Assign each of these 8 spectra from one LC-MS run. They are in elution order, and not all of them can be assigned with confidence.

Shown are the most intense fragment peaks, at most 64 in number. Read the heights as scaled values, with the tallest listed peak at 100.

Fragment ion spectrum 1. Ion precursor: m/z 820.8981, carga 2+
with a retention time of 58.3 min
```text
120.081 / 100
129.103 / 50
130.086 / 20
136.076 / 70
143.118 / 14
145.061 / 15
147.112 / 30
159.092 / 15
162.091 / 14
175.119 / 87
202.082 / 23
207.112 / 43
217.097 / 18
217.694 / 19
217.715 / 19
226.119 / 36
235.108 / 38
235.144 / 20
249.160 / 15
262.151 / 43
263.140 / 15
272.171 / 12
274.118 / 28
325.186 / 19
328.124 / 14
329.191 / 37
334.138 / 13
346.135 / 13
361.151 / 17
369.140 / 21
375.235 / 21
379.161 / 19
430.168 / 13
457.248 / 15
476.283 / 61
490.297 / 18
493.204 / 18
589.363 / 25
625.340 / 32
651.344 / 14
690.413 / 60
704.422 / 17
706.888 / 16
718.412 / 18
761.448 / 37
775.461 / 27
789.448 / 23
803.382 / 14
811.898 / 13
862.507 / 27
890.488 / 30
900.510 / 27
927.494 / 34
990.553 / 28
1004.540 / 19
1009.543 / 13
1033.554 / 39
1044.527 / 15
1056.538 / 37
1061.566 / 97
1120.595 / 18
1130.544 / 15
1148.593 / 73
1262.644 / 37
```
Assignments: 175.119 [y1] | 262.151 [y2] | 375.235 [y3] | 476.283 [y4] | 589.363 [y5] | 690.413 [y6] | 761.448 [y7] | 890.488 [y8] | 1004.540 [y9] | 1061.566 [y10] | 1148.593 [y11] | 1262.644 [y12] | 235.108 [b2] | 379.161 [b4] | 493.204 [b5] | 1044.527 [y10-NH3] | 217.097 [b2-H2O] | 274.118 [b3-H2O] | 361.151 [b4-H2O] | 207.112 [a2] | 811.898 [prec-H2O 2+] | 145.061 [internal SG] | 202.082 [internal SN] | 346.135 [internal SGSN] | 120.081 [immonium F]
Proposed peptide: FSGSNSGNT(+27.99)ATLTISR - more likely than not; FSGSNSGNTAT(+27.99)LTISR - less likely
Measured neutral mass: 1639.782 Da

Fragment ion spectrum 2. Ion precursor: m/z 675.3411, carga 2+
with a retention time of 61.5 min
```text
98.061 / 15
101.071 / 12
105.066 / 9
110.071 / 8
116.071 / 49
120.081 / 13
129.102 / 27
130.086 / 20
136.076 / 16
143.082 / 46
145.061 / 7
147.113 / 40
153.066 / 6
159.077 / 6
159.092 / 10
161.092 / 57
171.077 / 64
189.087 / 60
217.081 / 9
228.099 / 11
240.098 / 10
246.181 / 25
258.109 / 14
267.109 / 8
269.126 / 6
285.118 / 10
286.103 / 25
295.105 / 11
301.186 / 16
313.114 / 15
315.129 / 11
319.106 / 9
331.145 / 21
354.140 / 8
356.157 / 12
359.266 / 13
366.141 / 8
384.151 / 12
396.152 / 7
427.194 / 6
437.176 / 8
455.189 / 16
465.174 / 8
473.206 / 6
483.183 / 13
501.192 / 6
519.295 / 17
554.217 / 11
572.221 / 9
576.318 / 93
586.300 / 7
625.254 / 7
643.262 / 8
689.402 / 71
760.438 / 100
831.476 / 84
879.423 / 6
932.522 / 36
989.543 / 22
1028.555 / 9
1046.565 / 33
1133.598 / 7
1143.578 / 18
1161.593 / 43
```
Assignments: 147.113 [y1] | 246.181 [y2] | 359.266 [y3] | 519.295 [y4] | 576.318 [y5] | 689.402 [y6] | 760.438 [y7] | 831.476 [y8] | 932.522 [y9] | 989.543 [y10] | 1046.565 [y11] | 1161.593 [y12] | 189.087 [b2] | 129.102 [y1-H2O] | 130.086 [y1-NH3] | 1028.555 [y11-H2O] | 1143.578 [y12-H2O] | 171.077 [b2-H2O] | 286.103 [b3-H2O] | 501.192 [b6-H2O] | 643.262 [b8-H2O] | 161.092 [a2] | 143.082 [internal AA] | 159.077 [internal GT] | 217.081 [internal TS(+27.99)] | 331.145 [internal LGC(+57.02)]
Proposed peptide: STS(+27.99)GGTAALGC(+57.02)LVK - highly likely
Measured neutral mass: 1348.668 Da
Order taken from the database: S1-T2

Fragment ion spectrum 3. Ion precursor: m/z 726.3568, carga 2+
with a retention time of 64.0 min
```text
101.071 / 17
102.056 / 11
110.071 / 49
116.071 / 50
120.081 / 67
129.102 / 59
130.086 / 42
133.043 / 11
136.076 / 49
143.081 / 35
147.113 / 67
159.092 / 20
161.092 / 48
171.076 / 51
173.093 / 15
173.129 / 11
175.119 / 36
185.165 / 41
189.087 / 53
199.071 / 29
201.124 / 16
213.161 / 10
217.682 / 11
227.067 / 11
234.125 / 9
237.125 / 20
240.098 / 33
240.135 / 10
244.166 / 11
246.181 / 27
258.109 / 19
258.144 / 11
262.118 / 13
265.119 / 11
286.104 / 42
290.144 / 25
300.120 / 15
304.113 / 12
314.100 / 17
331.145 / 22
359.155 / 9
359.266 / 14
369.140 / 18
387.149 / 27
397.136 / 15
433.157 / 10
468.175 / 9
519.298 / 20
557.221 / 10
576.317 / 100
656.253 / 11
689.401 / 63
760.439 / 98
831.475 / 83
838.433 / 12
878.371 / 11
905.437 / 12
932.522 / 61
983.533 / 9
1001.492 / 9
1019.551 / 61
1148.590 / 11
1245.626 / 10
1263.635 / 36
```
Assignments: 147.113 [y1] | 246.181 [y2] | 359.266 [y3] | 519.298 [y4] | 576.317 [y5] | 689.401 [y6] | 760.439 [y7] | 831.475 [y8] | 932.522 [y9] | 1019.551 [y10] | 1148.590 [y11] | 1263.635 [y12] | 189.087 [b2] | 304.113 [b3] | 433.157 [b4] | 129.102 [y1-H2O] | 130.086 [y1-NH3] | 171.076 [b2-H2O] | 286.104 [b3-H2O] | 161.092 [a2] | 143.081 [internal AA] | 173.093 [internal TA] | 185.165 [internal LV-CO] | 213.161 [internal LV] | 331.145 [internal LGC(+57.02)] | 102.056 [immonium E] | 133.043 [immonium C(cam)]
Proposed peptide: STS(+27.99)ESTAALGC(+57.02)LVK - highly likely
Measured neutral mass: 1450.699 Da
Order taken from the database: S1-T2

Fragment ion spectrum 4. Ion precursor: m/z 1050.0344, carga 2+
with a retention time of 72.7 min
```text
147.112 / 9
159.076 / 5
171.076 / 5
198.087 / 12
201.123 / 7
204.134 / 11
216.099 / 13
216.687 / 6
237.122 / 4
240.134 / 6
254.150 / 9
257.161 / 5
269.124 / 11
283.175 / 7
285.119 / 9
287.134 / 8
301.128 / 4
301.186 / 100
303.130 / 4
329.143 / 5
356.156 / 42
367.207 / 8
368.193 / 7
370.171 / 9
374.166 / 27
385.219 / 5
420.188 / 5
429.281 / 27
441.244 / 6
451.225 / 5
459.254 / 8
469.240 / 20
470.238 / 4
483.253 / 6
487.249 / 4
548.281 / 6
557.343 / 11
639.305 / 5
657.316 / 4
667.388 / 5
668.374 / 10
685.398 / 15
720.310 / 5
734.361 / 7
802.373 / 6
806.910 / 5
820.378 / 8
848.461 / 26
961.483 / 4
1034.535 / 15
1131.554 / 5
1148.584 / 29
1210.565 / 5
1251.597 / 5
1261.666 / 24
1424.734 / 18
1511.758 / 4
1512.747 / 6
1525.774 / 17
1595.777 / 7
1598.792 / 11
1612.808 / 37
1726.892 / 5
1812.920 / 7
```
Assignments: no assignments
Proposed peptide: unknown
Measured neutral mass: 2098.054 Da

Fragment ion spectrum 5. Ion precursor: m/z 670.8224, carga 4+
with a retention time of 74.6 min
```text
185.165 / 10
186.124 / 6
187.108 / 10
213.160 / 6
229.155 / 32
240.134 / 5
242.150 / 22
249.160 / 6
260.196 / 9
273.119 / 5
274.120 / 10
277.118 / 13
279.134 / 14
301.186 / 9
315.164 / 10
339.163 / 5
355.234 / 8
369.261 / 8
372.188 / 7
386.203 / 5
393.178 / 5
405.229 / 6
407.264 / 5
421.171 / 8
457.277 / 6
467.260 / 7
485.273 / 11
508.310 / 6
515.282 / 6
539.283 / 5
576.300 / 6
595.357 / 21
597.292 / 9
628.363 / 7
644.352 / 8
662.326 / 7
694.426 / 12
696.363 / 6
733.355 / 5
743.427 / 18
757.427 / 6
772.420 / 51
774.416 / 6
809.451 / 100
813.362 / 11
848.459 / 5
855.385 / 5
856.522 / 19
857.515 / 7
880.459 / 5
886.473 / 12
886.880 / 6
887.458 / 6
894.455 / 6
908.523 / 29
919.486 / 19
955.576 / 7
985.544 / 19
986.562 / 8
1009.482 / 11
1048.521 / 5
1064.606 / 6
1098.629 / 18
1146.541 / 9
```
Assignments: 260.196 [y2] | 407.264 [y3] | 508.310 [y4] | 894.455 [y7] | 1009.482 [y8] | 1146.541 [y9] | 733.355 [y12 2+] | 813.362 [y13 2+] | 886.880 [y14 2+] | 213.160 [b2] | 369.261 [b3] | 595.357 [b5] | 694.426 [b6] | 809.451 [b7] | 405.229 [b7 2+] | 908.523 [b8] | 185.165 [a2]
Proposed peptide: LVRPEVDVM(+15.99)C(+57.02)TAFHDNE(+14.02)ETFLK - about even; LVRPEVDVM(+15.99)C(+57.02)TAFHDNEE(+14.02)TFLK - about even
Measured neutral mass: 2679.260 Da

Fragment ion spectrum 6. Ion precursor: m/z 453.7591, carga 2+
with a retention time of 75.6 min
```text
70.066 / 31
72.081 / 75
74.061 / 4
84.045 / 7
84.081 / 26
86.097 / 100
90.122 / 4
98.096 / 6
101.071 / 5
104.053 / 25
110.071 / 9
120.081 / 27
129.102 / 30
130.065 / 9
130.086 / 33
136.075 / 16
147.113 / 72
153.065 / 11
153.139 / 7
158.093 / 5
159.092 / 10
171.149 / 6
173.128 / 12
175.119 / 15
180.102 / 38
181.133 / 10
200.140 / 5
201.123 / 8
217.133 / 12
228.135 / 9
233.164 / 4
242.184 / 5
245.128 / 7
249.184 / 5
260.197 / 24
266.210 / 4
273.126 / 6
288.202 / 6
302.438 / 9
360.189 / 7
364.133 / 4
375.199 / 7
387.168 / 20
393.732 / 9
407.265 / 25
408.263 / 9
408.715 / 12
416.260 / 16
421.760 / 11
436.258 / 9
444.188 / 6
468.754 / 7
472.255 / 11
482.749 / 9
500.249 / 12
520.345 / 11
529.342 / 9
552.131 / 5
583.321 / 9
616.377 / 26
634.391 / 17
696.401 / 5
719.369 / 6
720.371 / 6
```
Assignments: 147.113 [y1] | 260.197 [y2] | 407.265 [y3] | 520.345 [y4] | 634.391 [y5] | 273.126 [b2] | 387.168 [b3] | 500.249 [b4] | 129.102 [y1-H2O] | 130.086 [y1-NH3] | 242.184 [y2-H2O] | 245.128 [a2] | 472.255 [a4] | 375.199 [internal NIF] | 84.081 [immonium K-NH3] | 86.097 [immonium L/I] | 104.053 [immonium M] | 120.081 [immonium F]
Proposed peptide: (+27.99)-LMNIFLK - highly likely
Measured neutral mass: 905.504 Da
Order taken from the database: L1-M2

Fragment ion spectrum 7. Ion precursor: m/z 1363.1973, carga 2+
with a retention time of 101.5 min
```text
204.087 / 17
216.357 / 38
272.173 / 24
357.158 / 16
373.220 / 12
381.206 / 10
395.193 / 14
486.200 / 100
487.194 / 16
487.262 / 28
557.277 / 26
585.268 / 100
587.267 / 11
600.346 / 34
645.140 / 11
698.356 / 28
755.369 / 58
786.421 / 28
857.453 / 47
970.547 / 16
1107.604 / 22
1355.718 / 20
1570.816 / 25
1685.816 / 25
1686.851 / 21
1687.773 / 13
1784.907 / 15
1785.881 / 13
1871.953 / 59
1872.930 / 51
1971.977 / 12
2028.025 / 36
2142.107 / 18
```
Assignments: 272.173 [y2] | 373.220 [y3] | 487.262 [y4] | 600.346 [y5] | 786.421 [y6] | 857.453 [y7] | 970.547 [y8] | 1107.604 [y9] | 1355.718 [y11] | 1570.816 [y13] | 1685.816 [y14] | 1784.907 [y15] | 1871.953 [y16] | 2028.025 [y18] | 357.158 [b3] | 486.200 [b4] | 585.268 [b5] | 698.356 [b6] | 755.369 [b7] | 557.277 [a5]
Proposed peptide: (+26.02)-LGC(+57.02)EVLGVSVDSQFTHLAWINTPR - highly likely
Measured neutral mass: 2724.380 Da
Order taken from the database: L1-C3, S12-Q13, F14-T15, P23-R24

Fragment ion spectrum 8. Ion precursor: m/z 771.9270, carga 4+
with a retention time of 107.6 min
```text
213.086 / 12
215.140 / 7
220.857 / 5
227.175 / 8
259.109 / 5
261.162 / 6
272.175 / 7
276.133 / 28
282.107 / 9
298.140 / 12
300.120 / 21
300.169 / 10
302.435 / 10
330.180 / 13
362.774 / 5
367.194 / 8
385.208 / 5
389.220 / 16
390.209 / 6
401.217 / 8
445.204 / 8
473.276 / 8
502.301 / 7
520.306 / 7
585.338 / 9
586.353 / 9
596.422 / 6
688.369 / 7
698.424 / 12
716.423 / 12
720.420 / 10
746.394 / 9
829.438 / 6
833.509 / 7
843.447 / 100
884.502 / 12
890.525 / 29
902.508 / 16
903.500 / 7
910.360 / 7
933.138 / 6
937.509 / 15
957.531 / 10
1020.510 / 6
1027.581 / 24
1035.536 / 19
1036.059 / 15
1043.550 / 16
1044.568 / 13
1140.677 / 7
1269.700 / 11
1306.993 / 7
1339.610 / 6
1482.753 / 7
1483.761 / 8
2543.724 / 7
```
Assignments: 520.306 [y4] | 720.420 [y6] | 833.509 [y7] | 890.525 [y8] | 1027.581 [y9] | 1140.677 [y10] | 1269.700 [y11] | 829.438 [y14 2+] | 1035.536 [y18 2+] | 276.133 [b2] | 389.220 [b3] | 502.301 [b4] | 716.423 [b6] | 902.508 [b7] | 259.109 [b2-NH3] | 585.338 [b5-H2O] | 698.424 [b6-H2O] | 884.502 [b7-H2O] | 282.107 [internal PDS-H2O] | 300.120 [internal PDS] | 401.217 [internal TLW]
Proposed peptide: FQILTLWLPDSLTTWEIHGLSLSK(+57.02)TK - more likely than not; FQILTLWLPDSLTTWEIHGLSLSKTK(+57.02) - less likely
Measured neutral mass: 3083.679 Da

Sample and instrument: Sample species: Homo sapiens. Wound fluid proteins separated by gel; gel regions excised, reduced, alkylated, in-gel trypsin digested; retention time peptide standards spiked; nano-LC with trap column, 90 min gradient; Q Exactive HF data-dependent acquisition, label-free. Sample conditions: material: wound fluid; clinical group: fingertip amputation wound; treatment: silicone finger cap. enzyme=trypsin. Acquisition was done on Q Exactive HF.